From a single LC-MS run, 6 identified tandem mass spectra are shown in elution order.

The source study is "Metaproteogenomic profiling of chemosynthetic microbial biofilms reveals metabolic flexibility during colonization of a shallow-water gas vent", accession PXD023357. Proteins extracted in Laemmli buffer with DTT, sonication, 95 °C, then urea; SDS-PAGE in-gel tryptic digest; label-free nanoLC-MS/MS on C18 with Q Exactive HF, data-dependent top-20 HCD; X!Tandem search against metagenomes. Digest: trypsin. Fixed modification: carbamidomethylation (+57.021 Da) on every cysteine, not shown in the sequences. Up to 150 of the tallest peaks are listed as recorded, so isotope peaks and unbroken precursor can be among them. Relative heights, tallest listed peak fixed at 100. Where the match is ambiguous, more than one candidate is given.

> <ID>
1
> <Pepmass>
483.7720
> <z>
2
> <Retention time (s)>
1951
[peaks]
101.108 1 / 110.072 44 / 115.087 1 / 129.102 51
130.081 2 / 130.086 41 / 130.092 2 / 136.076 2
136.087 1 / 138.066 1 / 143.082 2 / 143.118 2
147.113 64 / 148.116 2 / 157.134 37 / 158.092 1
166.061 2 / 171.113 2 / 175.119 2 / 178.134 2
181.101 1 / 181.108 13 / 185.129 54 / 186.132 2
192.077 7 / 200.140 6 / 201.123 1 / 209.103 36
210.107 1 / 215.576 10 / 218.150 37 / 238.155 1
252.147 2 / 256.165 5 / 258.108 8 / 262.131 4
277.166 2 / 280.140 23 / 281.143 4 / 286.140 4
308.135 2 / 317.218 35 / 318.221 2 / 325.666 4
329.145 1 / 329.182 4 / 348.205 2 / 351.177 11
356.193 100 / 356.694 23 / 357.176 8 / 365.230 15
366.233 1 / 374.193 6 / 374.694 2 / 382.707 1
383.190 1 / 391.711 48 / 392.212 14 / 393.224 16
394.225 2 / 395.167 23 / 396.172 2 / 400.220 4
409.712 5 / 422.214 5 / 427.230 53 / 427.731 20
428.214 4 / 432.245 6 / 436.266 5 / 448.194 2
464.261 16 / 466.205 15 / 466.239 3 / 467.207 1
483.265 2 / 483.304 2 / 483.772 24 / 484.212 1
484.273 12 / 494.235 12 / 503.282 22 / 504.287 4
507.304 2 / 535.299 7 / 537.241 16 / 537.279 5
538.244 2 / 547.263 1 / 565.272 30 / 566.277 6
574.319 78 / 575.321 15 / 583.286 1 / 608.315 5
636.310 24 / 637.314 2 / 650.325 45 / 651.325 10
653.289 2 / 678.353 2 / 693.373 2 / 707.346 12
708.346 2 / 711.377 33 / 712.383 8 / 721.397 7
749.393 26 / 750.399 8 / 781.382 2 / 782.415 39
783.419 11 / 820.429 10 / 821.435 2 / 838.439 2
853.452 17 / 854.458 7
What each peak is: y(1) (147.113) | y(2) (218.150) | y(3) (317.218) | y(4) (432.245) | y(5) (503.282) | y(5)++ (252.147) | y(6) (574.319) | y(7) (711.377) | y(7)++ (356.193) | y(8) (782.415) | y(8)++ (391.711) | y(9) (853.452) | y(9)++ (427.230) | b(2) (185.129) | b(3) (256.165) | b(4) (393.224) | b(5) (464.261) | b(6) (535.299) | b(7) (650.325) | b(7)++ (325.666) | b(8) (749.393) | b(9) (820.429) | y(1)-H2O (129.102) | y(1)-NH3 (130.086) | y(2)-H2O (200.140) | y(2)-NH3 (201.123) | y(7)-H2O (693.373) | y(8)-H2O++ (382.707) | b(3)-H2O (238.155) | a(2) (157.134) | a(4) (365.230) | a(5) (436.266) | a(6) (507.304) | a(8) (721.397) | precursor++ (483.772) | int(AA-CO) (115.087) | int(AA) (143.082) | int(VA-CO) (143.118) | int(VA) (171.113) | int(AH-CO) (181.108) | int(AH) (209.103) | int(AAD) (258.108) | int(AAH) (280.140) | int(ADV) (286.140) | int(AAHA) (351.177) | int(AADV) (357.176) | int(HAAD) (395.167) | immonium K (101.108) | immonium H (110.072) | y(1) iso1 (148.116) | b(2) iso1 (186.132) | int(AH) iso1 (210.107) | int(AAH) iso1 (281.143) | y(3) iso1 (318.221) | y(7)++ iso1 (356.694) | a(4) iso1 (366.233) | y(8)++ iso1 (392.212) | b(4) iso1 (394.225) | int(HAAD) iso1 (396.172) | y(9)++ iso1 (427.731) | precursor++ iso1 (484.273) | y(5) iso1 (504.287) | y(6) iso1 (575.321) | b(7) iso1 (651.325) | y(7) iso1 (712.383) | b(8) iso1 (750.399) | y(8) iso1 (783.419) | b(9) iso1 (821.435) | y(9) iso1 (854.458)
Sequence: IAAHAADVAK (confidence 99%)
Calculated monoisotopic mass: 965.5294 Da
Precursor mass error: +0.0 ppm
Explained intensity: 84%
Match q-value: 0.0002
Order taken from the database: none

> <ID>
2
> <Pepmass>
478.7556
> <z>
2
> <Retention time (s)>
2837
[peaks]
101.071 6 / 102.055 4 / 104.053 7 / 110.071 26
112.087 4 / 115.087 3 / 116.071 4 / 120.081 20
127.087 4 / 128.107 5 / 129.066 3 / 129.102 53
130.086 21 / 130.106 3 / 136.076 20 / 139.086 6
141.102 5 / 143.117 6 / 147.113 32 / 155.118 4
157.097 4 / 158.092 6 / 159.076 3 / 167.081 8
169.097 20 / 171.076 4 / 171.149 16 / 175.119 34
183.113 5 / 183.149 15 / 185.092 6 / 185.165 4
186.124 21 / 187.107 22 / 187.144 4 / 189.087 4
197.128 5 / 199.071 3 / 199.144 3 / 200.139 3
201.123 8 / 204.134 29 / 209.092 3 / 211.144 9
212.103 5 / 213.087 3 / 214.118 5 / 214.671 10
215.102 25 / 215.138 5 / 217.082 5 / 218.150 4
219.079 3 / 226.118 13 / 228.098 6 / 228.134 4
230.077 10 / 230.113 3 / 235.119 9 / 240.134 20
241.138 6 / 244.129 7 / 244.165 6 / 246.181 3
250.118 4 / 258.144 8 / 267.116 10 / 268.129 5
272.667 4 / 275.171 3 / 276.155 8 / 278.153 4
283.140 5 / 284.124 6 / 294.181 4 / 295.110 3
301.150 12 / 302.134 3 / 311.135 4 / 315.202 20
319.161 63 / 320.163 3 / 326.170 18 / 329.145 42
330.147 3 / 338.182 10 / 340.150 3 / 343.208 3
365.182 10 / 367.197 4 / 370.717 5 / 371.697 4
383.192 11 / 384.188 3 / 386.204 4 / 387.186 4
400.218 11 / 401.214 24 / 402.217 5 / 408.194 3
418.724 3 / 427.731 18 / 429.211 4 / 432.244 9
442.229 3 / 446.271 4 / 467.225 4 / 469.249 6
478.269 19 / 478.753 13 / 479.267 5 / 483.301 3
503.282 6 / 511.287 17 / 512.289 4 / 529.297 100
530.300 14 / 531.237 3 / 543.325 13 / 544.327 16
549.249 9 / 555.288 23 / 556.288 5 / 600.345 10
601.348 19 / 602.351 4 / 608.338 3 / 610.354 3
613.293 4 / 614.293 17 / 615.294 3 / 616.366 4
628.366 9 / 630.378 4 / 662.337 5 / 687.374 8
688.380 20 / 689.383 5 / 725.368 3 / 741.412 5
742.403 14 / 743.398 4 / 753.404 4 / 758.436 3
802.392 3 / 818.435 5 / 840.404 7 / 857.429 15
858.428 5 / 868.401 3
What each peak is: y(1) (147.113) | y(2) (276.155) | y(4) (432.244) | y(5) (529.297) | y(6) (628.366) | y(7) (742.403) | y(8) (857.429) | b(2) (215.102) | b(3) (329.145) | y(1)-H2O (129.102) | y(1)-NH3 (130.086) | y(2)-H2O (258.144) | y(5)-H2O (511.287) | y(6)-H2O (610.354) | y(8)-NH3 (840.404) | b(3)-H2O (311.135) | a(2) (187.107) | a(3) (301.150) | precursor++ (478.753) | int(PGVE) (383.192) | immonium E (102.055) | y(1)-H2O iso1 (130.106) | b(3) iso1 (330.147) | y(5)-H2O iso1 (512.289) | y(5) iso1 (530.300) | y(8) iso1 (858.428)
Sequence: VDNVPGVEK (confidence 99%)
Calculated monoisotopic mass: 955.4975 Da
Precursor mass error: -0.8 ppm
Explained intensity: 32%
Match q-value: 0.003
Order taken from the database: G6-V7

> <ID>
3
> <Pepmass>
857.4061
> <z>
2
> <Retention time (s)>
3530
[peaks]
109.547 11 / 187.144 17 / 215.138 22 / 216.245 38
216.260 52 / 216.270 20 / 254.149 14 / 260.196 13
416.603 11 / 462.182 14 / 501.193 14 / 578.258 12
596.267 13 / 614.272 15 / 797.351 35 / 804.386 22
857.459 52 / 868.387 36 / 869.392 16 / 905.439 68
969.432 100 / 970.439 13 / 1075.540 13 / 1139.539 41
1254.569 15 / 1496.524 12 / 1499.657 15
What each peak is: y(2) (260.196) | y(6) (797.351) | y(7) (868.387) | y(8) (969.432) | y(10) (1139.539) | y(11) (1254.569) | y(14) (1499.657) | b(2) (215.138) | y(7)-CH4SO (804.386) | y(8)-CH4SO (905.439) | y(10)-CH4SO (1075.540) | b(3)-H2O (254.149) | b(7)-H2O (614.272) | a(2) (187.144) | y(7) iso1 (869.392) | y(8) iso1 (970.439)
Sequence: ITGTSDGITAM(ox)QM(ox)DIK (confidence 90%)
Calculated monoisotopic mass: 1712.7961 Da
Precursor mass error: +0.9 ppm
Explained intensity: 65%
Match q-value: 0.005
Order taken from the database: I1-T2, G3-S5, G7-I8, M11-D14, I15-K16

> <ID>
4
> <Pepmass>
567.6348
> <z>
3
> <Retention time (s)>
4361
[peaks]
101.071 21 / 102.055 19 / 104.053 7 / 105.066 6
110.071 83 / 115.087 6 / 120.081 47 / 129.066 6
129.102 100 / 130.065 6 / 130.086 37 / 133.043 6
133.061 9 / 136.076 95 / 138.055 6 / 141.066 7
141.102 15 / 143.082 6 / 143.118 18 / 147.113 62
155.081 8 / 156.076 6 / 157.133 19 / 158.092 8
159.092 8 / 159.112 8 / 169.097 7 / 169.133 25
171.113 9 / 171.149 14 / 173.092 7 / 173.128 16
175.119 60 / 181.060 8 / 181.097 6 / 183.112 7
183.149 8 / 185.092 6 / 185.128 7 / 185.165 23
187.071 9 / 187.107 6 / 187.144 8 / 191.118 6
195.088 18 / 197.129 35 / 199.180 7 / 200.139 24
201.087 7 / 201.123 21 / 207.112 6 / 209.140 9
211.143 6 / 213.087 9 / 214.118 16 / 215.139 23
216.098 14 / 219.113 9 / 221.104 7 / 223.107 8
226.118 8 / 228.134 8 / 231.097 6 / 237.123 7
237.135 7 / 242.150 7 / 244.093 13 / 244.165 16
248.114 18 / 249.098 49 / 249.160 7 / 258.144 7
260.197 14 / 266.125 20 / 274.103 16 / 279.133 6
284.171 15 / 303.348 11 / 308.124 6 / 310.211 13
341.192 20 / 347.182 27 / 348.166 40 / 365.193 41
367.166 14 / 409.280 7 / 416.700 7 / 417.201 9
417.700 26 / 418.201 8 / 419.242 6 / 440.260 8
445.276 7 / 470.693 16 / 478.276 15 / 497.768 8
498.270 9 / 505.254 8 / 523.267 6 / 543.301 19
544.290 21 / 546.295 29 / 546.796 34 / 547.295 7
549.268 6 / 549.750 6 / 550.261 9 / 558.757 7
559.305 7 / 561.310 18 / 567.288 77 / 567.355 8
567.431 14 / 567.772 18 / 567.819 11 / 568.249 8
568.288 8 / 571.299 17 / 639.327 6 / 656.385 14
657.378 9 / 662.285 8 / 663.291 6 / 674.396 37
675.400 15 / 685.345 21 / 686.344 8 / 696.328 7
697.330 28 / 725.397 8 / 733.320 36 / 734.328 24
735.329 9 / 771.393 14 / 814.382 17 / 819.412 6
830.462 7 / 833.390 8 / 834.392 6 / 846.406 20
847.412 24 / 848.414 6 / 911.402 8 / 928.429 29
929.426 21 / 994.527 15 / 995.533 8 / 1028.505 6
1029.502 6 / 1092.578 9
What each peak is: y(1) (147.113) | y(2) (284.171) | y(3) (341.192) | y(4) (440.260) | y(5) (571.299) | y(6) (685.345) | y(7) (814.382) | y(8) (928.429) | b(2) (266.125) | b(3) (365.193) | b(5) (561.310) | b(6) (674.396) | y(1)-H2O (129.102) | y(1)-NH3 (130.086) | y(8)-NH3 (911.402) | b(2)-H2O (248.114) | b(2)-NH3 (249.098) | b(3)-H2O (347.182) | b(3)-NH3 (348.166) | b(5)-H2O (543.301) | b(5)-NH3 (544.290) | b(6)-H2O (656.385) | b(6)-NH3 (657.378) | a(1) (101.071) | int(PVL) (310.211) | int(VPVL) (409.280) | immonium E (102.055) | immonium M (104.053) | immonium H (110.071) | b(6) iso1 (675.400) | y(6) iso1 (686.344) | y(8) iso1 (929.426)
Sequence: QHVPVLVNENMVGHK (confidence 99%)
Calculated monoisotopic mass: 1699.8828 Da
Precursor mass error: -0.1 ppm
Explained intensity: 35%
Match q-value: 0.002
Order taken from the database: Q1-H2, P4-V5

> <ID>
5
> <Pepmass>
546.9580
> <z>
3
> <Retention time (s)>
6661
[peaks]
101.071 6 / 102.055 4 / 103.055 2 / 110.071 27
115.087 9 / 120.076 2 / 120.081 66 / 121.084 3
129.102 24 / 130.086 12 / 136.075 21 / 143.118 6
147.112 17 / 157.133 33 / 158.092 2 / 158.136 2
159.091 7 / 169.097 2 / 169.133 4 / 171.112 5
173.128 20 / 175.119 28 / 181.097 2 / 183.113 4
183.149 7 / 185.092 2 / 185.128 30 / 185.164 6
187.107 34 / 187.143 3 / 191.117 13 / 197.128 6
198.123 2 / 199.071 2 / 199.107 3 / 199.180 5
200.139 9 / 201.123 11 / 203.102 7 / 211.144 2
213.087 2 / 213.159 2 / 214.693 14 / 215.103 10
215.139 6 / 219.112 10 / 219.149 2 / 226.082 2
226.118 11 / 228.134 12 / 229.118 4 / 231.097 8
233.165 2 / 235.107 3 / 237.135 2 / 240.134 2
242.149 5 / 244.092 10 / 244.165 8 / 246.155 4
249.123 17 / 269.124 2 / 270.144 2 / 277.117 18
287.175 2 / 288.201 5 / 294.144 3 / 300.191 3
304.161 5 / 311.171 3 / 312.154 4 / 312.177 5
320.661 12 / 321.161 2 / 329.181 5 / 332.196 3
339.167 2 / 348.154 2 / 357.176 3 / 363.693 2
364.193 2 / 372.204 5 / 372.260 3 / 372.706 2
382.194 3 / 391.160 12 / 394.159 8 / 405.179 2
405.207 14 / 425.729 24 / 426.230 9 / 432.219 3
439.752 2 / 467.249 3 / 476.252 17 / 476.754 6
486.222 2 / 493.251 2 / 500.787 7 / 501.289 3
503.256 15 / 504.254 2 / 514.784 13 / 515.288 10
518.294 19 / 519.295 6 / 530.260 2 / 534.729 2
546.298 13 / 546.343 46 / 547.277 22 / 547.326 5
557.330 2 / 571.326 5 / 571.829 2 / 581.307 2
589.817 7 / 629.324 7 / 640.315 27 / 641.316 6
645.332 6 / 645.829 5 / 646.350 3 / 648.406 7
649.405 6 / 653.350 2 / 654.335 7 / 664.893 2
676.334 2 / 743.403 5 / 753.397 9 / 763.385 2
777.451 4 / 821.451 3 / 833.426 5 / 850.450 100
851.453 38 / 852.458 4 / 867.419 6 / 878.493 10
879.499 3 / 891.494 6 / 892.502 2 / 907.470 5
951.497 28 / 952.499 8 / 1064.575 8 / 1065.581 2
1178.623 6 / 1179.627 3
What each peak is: y(1) (175.119) | y(2) (304.161) | y(3) (432.219) | y(4) (503.256) | y(5) (640.315) | y(5)++ (320.661) | y(6) (753.397) | y(7) (850.450) | y(7)++ (425.729) | y(8) (951.497) | y(8)++ (476.252) | y(9) (1064.575) | y(10) (1178.623) | y(10)++ (589.817) | y(11)++ (654.335) | y(13)++ (763.385) | b(2) (185.128) | b(3) (332.196) | y(1)-NH3 (158.092) | y(7)-NH3 (833.426) | y(8)-H2O++ (467.249) | y(10)-NH3++ (581.307) | y(11)-H2O++ (645.332) | a(2) (157.133) | int(TP-CO) (171.112) | int(TP-H2O) (181.097) | int(PL-CO) (183.149) | int(LT-CO) (187.143) | int(AF-CO) (191.117) | int(LT-H2O) (197.128) | int(TP) (199.107) | int(NL-CO) (200.139) | int(PL) (211.144) | int(LT) (215.139) | int(AF) (219.112) | int(EN-H2O) (226.082) | int(NL) (228.134) | int(EN) (244.092) | int(FE-CO) (249.123) | int(FE) (277.117) | int(NLT-H2O) (311.171) | int(NLT) (329.181) | int(ENL-H2O) (339.167) | int(AFE) (348.154) | int(ENL) (357.176) | int(FEN) (391.160) | int(NLTP) (426.230) | immonium Q (101.071) | immonium E (102.055) | immonium H (110.071) | immonium F (120.081) | immonium F iso1 (121.084) | a(2) iso1 (158.136) | y(5)++ iso1 (321.161) | y(8)++ iso1 (476.754) | y(4) iso1 (504.254) | y(5) iso1 (641.316) | y(11)-H2O++ iso1 (645.829) | y(7) iso1 (851.453) | y(7) iso2 (852.458) | y(8) iso1 (952.499) | y(9) iso1 (1065.581) | y(10) iso1 (1179.627)
Sequence: IAFENLTPLHAQER (confidence 99%)
Calculated monoisotopic mass: 1637.8526 Da
Precursor mass error: -0.2 ppm
Explained intensity: 56%
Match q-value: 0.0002
Order taken from the database: none

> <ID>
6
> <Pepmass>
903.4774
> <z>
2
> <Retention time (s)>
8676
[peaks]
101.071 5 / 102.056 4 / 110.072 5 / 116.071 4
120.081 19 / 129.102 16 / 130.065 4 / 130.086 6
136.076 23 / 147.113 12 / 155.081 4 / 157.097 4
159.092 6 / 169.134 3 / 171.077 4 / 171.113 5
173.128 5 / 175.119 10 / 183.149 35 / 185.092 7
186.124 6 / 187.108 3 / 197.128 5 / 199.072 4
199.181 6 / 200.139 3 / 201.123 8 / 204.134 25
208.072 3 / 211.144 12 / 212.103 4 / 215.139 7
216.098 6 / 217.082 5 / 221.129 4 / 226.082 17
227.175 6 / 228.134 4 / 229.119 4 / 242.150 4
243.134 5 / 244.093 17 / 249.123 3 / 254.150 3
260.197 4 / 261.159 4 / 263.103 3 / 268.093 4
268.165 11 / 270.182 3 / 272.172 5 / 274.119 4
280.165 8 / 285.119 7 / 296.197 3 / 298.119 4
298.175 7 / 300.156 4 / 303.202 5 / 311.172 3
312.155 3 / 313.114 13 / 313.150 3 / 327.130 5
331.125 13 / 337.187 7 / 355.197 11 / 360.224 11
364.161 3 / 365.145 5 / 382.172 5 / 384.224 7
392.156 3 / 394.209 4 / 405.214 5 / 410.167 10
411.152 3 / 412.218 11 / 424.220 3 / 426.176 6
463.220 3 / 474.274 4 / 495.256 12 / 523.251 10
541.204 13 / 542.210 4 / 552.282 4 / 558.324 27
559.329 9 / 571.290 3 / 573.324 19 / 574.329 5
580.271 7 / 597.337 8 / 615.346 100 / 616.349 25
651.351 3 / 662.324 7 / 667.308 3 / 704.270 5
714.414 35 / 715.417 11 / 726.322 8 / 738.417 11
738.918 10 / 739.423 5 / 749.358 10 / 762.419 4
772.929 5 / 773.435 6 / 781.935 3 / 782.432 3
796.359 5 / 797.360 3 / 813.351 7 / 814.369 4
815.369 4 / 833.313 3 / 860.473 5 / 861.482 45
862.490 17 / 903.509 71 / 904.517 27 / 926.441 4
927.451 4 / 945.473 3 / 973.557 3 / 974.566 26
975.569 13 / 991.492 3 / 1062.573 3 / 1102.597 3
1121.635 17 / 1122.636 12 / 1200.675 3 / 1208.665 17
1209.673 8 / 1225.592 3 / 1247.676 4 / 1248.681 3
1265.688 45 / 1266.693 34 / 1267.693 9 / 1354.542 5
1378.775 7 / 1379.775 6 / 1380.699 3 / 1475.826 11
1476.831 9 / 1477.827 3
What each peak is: y(1) (147.113) | y(2) (204.134) | y(3) (303.202) | y(4) (360.224) | y(6) (558.324) | y(7) (615.346) | y(8) (714.414) | y(9) (861.482) | y(10) (974.566) | y(11) (1121.635) | y(12) (1208.665) | y(13) (1265.688) | y(14) (1378.775) | y(15) (1475.826) | y(15)++ (738.417) | y(16)++ (781.935) | b(2) (244.093) | b(3) (331.125) | b(9) (945.473) | y(1)-H2O (129.102) | y(1)-NH3 (130.086) | y(2)-H2O (186.124) | y(2)-NH3 (187.108) | y(7)-H2O (597.337) | y(13)-H2O (1247.676) | y(16)-H2O++ (772.929) | b(2)-H2O (226.082) | b(3)-H2O (313.114) | b(4)-H2O (410.167) | b(4)-NH3 (411.152) | b(5)-H2O (523.251) | b(6)-H2O (580.271) | b(7)-H2O (667.308) | b(8)-H2O (814.369) | b(9)-H2O (927.451) | a(1) (102.056) | a(2) (216.098) | int(GP) (155.081) | int(VG) (157.097) | int(IG) (171.113) | int(PI-CO) (183.149) | int(SP) (185.092) | int(PI) (211.144) | int(VGP) (254.150) | int(FL) (261.159) | int(PIG) (268.165) | int(SPI-H2O) (280.165) | int(SPI) (298.175) | int(GPTG) (313.150) | int(SPIG) (355.197) | int(IGSF) (405.214) | int(NSPI) (412.218) | immonium F (120.081) | y(6) iso1 (559.329) | y(7) iso1 (616.349) | y(8) iso1 (715.417) | y(15)++ iso1 (738.918) | y(15)++ iso2 (739.423) | y(16)-H2O++ iso1 (773.435) | y(16)++ iso1 (782.432) | y(9) iso1 (862.490) | y(10) iso1 (975.569) | y(11) iso1 (1122.636) | y(12) iso1 (1209.673) | y(13)-H2O iso1 (1248.681) | y(13) iso1 (1266.693) | y(13) iso2 (1267.693) | y(14) iso1 (1379.775) | y(15) iso1 (1476.831) | y(15) iso2 (1477.827)
Sequence: ENSPIGSFLFVGPTGVGK (confidence 99%)
Calculated monoisotopic mass: 1804.9359 Da
Precursor mass error: +2.4 ppm
Explained intensity: 64%
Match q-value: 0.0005
Order taken from the database: E1-N2, P13-T14